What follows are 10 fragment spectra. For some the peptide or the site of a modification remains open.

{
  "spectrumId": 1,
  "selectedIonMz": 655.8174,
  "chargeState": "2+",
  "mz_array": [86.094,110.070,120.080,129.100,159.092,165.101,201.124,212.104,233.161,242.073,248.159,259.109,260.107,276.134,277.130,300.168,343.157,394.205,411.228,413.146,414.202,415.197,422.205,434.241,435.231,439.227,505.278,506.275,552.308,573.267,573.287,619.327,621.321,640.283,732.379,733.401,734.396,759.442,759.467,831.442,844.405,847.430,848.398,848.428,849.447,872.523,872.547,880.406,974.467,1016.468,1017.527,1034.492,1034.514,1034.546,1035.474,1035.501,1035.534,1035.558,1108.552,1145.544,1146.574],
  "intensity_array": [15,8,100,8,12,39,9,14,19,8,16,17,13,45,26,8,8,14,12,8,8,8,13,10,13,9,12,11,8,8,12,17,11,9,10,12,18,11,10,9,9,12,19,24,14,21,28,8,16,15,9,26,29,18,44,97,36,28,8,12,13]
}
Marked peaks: none
ID: no peptide assigned

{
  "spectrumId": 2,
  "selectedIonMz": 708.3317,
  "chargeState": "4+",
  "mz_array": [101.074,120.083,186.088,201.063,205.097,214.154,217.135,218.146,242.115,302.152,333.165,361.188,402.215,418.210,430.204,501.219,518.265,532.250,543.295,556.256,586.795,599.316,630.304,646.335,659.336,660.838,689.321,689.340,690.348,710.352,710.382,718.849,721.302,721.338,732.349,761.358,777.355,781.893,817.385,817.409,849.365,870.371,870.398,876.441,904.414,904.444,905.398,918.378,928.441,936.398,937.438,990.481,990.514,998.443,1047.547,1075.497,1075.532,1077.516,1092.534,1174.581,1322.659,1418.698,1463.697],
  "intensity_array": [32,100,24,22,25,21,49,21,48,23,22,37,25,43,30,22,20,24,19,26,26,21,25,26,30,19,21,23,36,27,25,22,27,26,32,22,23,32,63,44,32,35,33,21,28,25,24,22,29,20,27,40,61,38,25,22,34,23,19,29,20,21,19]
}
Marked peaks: none
ID: no confident match

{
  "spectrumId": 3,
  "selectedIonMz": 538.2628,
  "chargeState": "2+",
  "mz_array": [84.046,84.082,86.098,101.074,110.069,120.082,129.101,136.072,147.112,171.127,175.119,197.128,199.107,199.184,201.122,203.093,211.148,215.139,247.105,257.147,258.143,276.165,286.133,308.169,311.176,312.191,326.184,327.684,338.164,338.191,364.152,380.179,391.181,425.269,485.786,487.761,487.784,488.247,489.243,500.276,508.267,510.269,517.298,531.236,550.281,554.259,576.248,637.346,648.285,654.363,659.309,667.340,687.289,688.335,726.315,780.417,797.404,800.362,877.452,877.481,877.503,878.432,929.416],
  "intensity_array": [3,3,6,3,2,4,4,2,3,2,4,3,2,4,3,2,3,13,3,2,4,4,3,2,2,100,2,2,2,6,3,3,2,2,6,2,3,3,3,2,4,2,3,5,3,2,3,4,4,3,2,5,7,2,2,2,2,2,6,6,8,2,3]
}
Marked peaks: y1 147.112 | y4 517.298 | y5 654.363 | y5++ 327.684 | b5 687.289 | b6 800.362 | b7 929.416 | y1-H2O 129.101 | y2-H2O 258.143 | y4-NH3 500.276 | a1 84.046 | a2 247.105 | immonium L/I 86.098 | immonium H 110.069 | immonium F 120.082
ID: [Gln->pyro-Glu]-QYFHQLEK (confidence 65%)

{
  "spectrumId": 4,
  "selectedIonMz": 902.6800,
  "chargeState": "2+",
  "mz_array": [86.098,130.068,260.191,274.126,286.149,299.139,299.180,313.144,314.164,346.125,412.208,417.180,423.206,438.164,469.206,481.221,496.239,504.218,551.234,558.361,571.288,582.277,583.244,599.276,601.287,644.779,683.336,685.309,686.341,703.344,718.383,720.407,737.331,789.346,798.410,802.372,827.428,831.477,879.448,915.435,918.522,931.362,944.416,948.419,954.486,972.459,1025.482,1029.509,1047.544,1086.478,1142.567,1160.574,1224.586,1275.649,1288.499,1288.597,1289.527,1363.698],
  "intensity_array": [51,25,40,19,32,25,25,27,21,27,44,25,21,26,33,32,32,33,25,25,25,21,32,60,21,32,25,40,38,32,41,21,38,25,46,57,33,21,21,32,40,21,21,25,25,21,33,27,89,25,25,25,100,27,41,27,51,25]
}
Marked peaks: none
ID: unknown

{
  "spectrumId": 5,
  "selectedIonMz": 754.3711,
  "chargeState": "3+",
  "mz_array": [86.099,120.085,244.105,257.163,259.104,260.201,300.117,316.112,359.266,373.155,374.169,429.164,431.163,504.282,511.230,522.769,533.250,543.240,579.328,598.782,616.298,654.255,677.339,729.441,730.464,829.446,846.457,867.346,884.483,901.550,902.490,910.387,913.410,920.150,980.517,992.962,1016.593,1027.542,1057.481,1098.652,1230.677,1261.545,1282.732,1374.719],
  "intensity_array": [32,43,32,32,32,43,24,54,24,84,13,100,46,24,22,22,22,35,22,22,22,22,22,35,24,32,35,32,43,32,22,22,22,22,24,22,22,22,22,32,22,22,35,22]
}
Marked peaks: none
ID: no peptide assigned

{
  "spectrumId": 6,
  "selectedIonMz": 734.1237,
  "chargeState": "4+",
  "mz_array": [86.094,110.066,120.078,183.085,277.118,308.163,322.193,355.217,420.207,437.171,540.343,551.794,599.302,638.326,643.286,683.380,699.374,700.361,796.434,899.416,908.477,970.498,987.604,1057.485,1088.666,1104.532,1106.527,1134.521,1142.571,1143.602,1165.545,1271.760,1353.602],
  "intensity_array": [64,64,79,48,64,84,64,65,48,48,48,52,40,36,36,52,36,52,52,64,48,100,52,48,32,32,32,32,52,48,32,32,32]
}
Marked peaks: none
ID: no reliable match

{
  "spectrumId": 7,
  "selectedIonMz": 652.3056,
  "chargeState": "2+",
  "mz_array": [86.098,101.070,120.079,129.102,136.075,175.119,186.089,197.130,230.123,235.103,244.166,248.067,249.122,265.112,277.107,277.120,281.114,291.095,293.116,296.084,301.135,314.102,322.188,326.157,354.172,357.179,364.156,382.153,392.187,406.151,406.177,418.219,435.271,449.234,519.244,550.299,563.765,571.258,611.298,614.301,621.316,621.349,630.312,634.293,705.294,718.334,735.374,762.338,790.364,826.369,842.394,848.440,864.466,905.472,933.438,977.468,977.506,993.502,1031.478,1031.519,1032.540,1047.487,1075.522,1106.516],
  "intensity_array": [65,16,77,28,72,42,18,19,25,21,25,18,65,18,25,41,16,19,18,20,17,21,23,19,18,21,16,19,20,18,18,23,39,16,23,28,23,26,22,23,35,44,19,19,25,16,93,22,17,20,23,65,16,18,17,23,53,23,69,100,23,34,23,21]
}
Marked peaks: none
ID: none found

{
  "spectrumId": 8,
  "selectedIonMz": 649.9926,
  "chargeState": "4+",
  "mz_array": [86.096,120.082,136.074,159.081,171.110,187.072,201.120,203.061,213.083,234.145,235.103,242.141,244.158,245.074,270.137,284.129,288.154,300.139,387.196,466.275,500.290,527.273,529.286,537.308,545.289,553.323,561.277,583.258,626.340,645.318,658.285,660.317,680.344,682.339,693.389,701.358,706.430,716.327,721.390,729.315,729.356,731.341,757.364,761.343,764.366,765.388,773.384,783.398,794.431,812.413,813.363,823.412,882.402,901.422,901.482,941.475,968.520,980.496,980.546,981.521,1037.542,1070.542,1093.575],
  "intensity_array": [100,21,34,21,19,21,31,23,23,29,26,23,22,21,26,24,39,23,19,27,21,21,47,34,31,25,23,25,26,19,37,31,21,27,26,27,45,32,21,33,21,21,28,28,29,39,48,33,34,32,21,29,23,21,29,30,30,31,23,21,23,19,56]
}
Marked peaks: none
ID: unknown

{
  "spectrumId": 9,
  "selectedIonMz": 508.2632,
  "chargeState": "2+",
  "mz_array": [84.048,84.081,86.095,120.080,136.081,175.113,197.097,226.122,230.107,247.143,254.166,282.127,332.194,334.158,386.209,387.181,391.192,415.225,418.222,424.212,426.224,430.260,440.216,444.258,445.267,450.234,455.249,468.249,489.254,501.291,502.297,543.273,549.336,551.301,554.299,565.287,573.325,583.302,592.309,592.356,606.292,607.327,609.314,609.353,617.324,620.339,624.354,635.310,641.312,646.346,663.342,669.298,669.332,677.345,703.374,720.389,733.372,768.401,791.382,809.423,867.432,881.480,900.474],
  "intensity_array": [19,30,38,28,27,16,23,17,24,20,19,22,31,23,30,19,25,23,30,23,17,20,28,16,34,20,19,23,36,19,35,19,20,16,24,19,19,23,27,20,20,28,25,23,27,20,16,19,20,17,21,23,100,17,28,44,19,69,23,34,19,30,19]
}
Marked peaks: none
ID: unknown

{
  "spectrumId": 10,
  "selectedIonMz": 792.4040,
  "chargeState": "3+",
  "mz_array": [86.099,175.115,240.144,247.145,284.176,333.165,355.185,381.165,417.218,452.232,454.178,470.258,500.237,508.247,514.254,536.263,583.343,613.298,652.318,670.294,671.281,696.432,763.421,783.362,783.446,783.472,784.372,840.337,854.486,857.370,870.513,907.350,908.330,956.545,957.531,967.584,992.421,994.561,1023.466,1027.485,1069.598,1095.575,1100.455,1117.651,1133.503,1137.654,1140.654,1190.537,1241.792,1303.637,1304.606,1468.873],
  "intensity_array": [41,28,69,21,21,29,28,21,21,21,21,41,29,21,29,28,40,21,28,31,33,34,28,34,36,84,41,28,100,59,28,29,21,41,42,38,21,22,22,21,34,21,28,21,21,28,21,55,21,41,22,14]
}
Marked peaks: none
ID: not identified

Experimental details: The specimen is from Homo sapiens. Tryptic digest of 4 µg cell lysate injected directly onto a 2 m, 100 µm i.d. monolithic silica C18 capillary column; 8 h gradient at 500 nL/min; TripleTOF 5600. The proteins underwent trypsin digestion. Data acquired on TripleTOF 5600.